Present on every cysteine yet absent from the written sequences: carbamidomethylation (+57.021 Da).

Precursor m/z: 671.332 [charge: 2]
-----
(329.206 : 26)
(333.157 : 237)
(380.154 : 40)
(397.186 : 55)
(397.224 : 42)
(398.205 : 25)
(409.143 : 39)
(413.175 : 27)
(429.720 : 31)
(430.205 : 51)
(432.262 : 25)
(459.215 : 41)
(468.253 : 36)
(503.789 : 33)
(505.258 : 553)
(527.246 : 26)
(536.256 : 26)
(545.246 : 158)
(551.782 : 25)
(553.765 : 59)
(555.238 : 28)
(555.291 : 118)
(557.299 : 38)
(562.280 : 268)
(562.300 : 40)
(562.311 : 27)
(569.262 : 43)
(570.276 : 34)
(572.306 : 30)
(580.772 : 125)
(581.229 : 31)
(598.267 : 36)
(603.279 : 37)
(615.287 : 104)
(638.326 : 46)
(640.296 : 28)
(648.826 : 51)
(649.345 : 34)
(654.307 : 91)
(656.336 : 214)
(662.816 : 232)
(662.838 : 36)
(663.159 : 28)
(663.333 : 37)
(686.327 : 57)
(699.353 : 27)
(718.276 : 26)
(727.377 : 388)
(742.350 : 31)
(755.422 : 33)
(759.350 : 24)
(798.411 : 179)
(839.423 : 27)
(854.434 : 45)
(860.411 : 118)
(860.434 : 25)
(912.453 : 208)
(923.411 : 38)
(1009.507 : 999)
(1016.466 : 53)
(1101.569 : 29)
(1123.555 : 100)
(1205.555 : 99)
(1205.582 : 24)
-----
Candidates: {"FANPNAATSAAGIH": "99%"}
Mods: none
Monoisotopic mass: 1340.6473 Da
Intensity explained: 70%
Fragment annotation: b3 at 333.157; internal-ANPN at 397.186; y4 at 397.224; b4-NH3 at 413.175; b4 at 430.205; y5 at 468.253; y11(2+) at 505.258; y12-NH3(2+) at 553.765; y6 at 555.291; y12(2+) at 562.280; b6-NH3 at 598.267; b6 at 615.287; y7-H2O at 638.326; y7 at 656.336; precursor-NH3(2+) at 662.816; b7 at 686.327; y8 at 727.377; y9 at 798.411; y10 at 912.453; y11 at 1009.507; b11 at 1016.466; y12 at 1123.555

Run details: Cleaved with trypsin. Measurements were performed with timsTOF Pro as the instrument.